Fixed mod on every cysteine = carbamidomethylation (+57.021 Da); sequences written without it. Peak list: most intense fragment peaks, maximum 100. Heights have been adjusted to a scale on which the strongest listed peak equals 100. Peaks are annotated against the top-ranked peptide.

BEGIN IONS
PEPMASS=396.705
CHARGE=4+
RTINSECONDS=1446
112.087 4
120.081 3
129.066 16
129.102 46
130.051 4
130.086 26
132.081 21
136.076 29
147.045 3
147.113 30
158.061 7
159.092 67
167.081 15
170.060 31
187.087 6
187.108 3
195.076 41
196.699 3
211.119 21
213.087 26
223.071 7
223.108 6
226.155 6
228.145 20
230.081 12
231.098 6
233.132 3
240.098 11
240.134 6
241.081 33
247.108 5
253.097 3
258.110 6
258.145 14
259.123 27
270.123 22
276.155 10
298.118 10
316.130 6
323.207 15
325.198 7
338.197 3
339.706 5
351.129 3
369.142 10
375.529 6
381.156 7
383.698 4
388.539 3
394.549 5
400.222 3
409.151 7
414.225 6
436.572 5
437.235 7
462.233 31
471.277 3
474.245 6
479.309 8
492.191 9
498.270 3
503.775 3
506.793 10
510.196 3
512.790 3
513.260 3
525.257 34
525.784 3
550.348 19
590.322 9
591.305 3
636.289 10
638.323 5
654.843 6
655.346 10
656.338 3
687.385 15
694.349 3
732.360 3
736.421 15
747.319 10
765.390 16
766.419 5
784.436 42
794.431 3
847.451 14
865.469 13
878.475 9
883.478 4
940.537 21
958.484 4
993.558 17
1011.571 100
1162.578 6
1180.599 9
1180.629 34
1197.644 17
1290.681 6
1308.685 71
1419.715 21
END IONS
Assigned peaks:
147.113 → y1
276.155 → y2
462.233 → y3
590.322 → y4
687.385 → y5
784.436 → y6
940.537 → y7
1011.571 → y8
1197.644 → y9
129.102 → y1-18
130.086 → y1-17
258.145 → y2-18
223.108 → y3-17^2
766.419 → y6-18
993.558 → y8-18
1180.629 → y9-17
1308.685 → y10-17
654.843 → y10-17^2
241.081 → b2-18
369.142 → b3-18
231.098 → a2
226.155 → int PK
228.145 → int AR
240.098 → int EQ-18
258.110 → int EQ
298.118 → int WE-18
316.130 → int WE
323.207 → int PPK
325.198 → int ARP
414.225 → int WAR
479.309 → int RPPK
112.087 → imm. R-17
159.092 → imm. W
Peptide call: EEQWARPPKWEK, 0.98
Calculated monoisotopic mass: 1582.7892 Da
Intensity explained: 53%
Taxon: Sordaria macrospora

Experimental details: The material is from Sordaria macrospora. Conditions of this sample: strain: R19027 (wild type); genotype: wild type; genome: PRJNA391581; material: mycelium; time: 7 days; medium: BMM liquid medium; method: trypsin digestion, pH 8. The peptides come from proteins digested with trypsin.